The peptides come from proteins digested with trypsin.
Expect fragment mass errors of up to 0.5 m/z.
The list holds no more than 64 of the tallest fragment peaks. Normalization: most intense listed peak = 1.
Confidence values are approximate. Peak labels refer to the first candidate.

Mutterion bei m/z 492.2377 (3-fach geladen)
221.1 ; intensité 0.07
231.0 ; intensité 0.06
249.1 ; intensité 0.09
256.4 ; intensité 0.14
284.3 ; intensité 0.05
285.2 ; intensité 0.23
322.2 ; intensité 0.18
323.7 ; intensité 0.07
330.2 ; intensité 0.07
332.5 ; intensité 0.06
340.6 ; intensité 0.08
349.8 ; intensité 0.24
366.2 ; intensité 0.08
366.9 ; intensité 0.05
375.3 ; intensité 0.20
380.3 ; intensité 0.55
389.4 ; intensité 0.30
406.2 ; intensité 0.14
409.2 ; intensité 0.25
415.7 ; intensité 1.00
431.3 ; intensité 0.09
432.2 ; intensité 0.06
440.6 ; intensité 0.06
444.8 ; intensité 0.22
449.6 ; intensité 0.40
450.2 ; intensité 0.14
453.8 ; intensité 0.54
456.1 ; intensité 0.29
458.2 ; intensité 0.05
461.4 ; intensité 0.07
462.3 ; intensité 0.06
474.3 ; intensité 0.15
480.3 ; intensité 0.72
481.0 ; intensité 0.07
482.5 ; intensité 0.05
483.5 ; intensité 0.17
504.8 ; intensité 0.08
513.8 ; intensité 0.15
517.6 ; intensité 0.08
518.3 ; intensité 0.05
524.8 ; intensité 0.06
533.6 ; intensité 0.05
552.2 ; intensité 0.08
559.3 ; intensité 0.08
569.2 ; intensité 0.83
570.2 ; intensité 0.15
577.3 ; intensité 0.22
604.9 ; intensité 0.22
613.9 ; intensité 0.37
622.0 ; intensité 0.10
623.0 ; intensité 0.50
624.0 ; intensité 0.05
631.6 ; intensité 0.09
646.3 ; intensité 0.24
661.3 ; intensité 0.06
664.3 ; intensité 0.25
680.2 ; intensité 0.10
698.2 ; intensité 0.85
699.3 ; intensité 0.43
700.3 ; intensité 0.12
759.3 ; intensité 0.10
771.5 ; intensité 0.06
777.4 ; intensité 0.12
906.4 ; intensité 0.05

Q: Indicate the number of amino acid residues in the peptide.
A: Residue count: 12.

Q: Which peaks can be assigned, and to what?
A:
y2: 322.2
y3: 409.2
y4: 569.2
y4(2+): 285.2
y5: 698.2
y5(2+): 349.8
y6(2+): 406.2
y7(2+): 449.6
y8(2+): 513.8
y10(2+): 613.9
b2: 249.1
b6: 664.3
b7: 777.4
b7(2+): 389.4
b8: 906.4
b8(2+): 453.8
b9(2+): 533.6
y4-NH3: 552.2
y8-H2O(2+): 504.8
y10-H2O(2+): 604.9
b2-H2O: 231.0
b4-H2O: 431.3
b5-H2O: 559.3
b6-H2O: 646.3
b6-H2O(2+): 323.7
b7-H2O: 759.3
b7-H2O(2+): 380.3
b8-H2O(2+): 444.8
b9-H2O(2+): 524.8
a2: 221.1
b5 or b10(2+): 577.3
y4 M+1: 570.2
y5 M+1: 699.3

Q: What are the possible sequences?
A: TFTVQSLEC(cam)SFR - 99%

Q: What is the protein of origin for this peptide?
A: Translocon-associated protein subunit alpha (A0A8W8JT40), residues 119 to 130; number of other genes with the same peptide: 4.